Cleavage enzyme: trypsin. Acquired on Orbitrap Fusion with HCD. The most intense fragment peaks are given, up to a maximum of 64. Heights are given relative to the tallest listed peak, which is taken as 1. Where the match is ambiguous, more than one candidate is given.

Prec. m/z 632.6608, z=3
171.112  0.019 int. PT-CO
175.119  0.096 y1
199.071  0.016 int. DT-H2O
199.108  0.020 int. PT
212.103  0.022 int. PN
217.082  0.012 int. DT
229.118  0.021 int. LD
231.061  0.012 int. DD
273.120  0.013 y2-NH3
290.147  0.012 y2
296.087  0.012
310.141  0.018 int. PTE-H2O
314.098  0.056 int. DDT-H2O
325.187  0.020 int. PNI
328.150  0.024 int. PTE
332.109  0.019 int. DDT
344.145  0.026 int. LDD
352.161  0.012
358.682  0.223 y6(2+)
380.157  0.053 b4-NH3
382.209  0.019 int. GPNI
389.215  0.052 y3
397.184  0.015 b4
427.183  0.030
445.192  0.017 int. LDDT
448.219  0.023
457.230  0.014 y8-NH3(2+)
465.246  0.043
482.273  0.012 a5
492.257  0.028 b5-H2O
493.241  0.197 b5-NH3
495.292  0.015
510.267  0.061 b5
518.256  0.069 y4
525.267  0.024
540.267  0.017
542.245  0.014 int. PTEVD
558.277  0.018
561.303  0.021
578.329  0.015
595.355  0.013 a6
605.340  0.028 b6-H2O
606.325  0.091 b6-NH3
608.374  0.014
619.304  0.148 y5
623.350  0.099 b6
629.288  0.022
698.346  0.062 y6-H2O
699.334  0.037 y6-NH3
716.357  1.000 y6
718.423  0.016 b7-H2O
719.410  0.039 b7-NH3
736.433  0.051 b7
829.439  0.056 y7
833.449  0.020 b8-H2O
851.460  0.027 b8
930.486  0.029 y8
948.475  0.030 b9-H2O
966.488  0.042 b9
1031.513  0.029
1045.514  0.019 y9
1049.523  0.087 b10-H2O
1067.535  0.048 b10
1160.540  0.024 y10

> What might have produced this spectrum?
QGPNILLDDTLPTEVDR
ID confidence: very strong, 99%
Next best: -

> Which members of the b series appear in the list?
b4, b5, b6, b7, b8, b9 and b10.